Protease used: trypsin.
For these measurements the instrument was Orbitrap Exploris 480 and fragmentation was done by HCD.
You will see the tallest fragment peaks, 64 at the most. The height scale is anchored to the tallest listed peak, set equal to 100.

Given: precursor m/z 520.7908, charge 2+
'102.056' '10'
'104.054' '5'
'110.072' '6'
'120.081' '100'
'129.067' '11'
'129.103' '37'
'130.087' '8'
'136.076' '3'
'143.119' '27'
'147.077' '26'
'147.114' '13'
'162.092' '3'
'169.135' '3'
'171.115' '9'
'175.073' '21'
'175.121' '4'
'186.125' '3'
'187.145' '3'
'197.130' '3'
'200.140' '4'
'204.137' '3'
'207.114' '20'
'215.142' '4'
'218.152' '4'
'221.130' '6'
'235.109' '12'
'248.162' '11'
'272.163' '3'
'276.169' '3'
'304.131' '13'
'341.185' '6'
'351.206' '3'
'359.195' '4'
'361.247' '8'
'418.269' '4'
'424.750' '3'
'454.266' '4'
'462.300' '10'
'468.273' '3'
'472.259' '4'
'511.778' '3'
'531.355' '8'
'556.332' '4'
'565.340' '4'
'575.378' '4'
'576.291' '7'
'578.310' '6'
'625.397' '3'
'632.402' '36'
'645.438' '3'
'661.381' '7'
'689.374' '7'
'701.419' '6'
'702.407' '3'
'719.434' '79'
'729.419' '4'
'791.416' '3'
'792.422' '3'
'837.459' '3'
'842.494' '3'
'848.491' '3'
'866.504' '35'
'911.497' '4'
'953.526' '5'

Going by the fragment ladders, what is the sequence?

The precursor m/z of 520.7908 at charge 2+ translates to a neutral mass of 1039.567 Da.

y series, C-terminal end first, starting from the mass of water plus a proton (19.018):
y1 147.114: +128.096 = K
y2 248.162: +101.048 = T
y3 361.247: +113.085 = L/I
y4 462.300: +101.053 = T
y5 575.378: +113.078 = L/I
y6 632.402: +57.024 = G
y7 719.434: +87.032 = S
y8 866.504: +147.070 = F
From the last y ion up to MH+: 174.07 = tentatively S + S

Sequence with mass gaps: (174.07 Da)FSGLTLTK. Any L could be I.

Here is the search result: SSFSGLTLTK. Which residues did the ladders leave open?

174.07: SS, 174.064 by calculation
Total: 1039.555 Da calculated, 1039.567 Da from the precursor.

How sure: 99%
Identified fragments:
mz,ion
120.08,imm. F
129.10,y1-H2O+
130.09,y1-NH3+
143.12,internal GL-CO
147.08,a2+
147.11,y1+
171.12,internal GL
175.07,b2+
187.15,internal LT-CO
197.13,internal LT-H2O
207.11,internal SF-CO
215.14,internal LT
235.11,internal SF
248.16,y2+
272.16,internal GLT
304.13,b3-H2O+
359.20,internal SGLT
361.25,y3+
424.75,y8-H2O++
462.30,y4+
511.78,p-H2O++
575.38,y5+
632.40,y6+
701.42,y7-H2O+
702.41,y7-NH3+
719.43,y7+
848.49,y8-H2O+
866.50,y8+